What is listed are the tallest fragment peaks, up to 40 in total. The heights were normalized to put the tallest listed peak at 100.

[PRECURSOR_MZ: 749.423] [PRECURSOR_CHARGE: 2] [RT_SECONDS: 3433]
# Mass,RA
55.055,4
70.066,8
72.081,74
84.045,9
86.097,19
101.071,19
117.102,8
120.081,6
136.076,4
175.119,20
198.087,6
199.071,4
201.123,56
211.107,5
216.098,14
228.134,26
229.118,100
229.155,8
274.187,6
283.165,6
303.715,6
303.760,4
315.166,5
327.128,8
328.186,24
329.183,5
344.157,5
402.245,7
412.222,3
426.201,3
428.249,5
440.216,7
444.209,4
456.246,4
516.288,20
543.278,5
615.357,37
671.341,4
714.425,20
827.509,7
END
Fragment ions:
175.12 y1
274.19 y2
402.25 y3
516.29 y4
615.36 y5
714.43 y6
827.51 y7
229.12 b2
328.19 b3
456.25 b4
543.28 b5
671.34 b7
211.11 b2-H2O
201.12 a2
428.25 a4
198.09 internal QS-H2O
216.10 internal QS
228.13 internal VQ
315.17 internal VQS
329.18 internal SGAL
344.16 internal QSGA
72.08 V immonium
84.05 Q-NH3 immonium
86.10 L/I immonium
101.07 Q immonium
Matches:
  DLVQSGALVVNQVR [secure, 99%]
Elemental formula: C64H112N20O21 | Calculated monoisotopic mass: 1496.8311 Da | Matched intensity: 86% | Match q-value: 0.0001 | From protein: DEAD-box ATP-dependent RNA helicase CshB (cshB, A0A3F3H6S0) | Protein's organism: Fructobacillus tropaeoli | Measured neutral mass: 1496.831 Da | Order taken from the database: D1-L2, G6-A7

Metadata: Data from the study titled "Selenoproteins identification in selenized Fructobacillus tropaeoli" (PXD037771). Sample: Fructobacillus tropaeoli. Conditions of this sample: strain: CRL 2034; material: cell-free extract; medium: MRSf; time: 24 h growth; extract: size-exclusion chromatography selenium peak fraction, trypsin digest. Proteins were cut into peptides with trypsin. MS2 spectra: HCD, acquired on Q Exactive HF.